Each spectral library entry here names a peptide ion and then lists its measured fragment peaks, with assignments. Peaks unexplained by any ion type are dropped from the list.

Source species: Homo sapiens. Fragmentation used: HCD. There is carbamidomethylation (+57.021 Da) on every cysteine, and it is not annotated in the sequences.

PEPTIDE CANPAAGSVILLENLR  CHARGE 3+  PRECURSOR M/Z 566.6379
169.097 25 int. PA
175.119 153 y1
199.181 135 int. IL-28
204.080 46 a2
227.176 94 int. IL
232.075 71 b2
240.135 20 int. PAA
271.178 18 y2-17
288.203 22 y2
297.155 44 int. PAAG
346.118 160 b3
357.177 22 int. LEN
385.220 28 y3-17
402.246 214 y3
443.172 27 b4
513.281 46 y4-18
514.206 167 b5
531.289 574 y4
585.245 126 b6
625.239 27 b7-17
627.353 46 y5-17
642.266 132 b7
644.372 986 y5
711.286 340 b8-18
729.297 202 b8
757.455 999 y6
800.373 18 a9
810.359 201 b9-18
828.362 187 b9
870.541 581 y7
941.444 95 b10
969.612 48 y8
1184.688 21 y11
Match probability: 99%